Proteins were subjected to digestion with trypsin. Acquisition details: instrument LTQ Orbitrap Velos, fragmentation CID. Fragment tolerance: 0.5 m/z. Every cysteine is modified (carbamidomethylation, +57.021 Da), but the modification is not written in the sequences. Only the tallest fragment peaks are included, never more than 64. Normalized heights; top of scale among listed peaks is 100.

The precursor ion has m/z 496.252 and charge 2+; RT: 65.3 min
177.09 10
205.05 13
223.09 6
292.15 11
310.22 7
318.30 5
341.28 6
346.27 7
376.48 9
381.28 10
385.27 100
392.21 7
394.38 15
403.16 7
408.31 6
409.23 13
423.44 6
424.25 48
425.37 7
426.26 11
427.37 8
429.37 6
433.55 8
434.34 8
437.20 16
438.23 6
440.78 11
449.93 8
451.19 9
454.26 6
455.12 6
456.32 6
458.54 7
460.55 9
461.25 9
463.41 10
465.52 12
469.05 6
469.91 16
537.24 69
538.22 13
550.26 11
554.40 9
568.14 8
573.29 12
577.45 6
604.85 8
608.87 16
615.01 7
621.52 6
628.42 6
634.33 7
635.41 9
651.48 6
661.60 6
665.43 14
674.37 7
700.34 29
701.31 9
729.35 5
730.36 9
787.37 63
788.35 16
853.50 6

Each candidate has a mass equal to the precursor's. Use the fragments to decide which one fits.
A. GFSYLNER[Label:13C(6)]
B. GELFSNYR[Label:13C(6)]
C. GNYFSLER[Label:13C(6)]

Answer: A
Matched b and y ion counts: 10 for A, 3 for B and 2 for C.

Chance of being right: 99%
Ions assigned:
385.27: y6-H2O++
537.24: y4
787.37: y6
424.25: y3
700.34: y5
788.35: y6 isotope
437.20: b4-H2O
394.38: y6++
205.05: b2
538.22: y4 isotope
550.26: b5-H2O
292.15: b3
177.09: a2
701.31: y5 isotope
568.14: b5
425.37: y3 isotope
310.22: y2
438.23: b4-H2O isotope
455.12: b4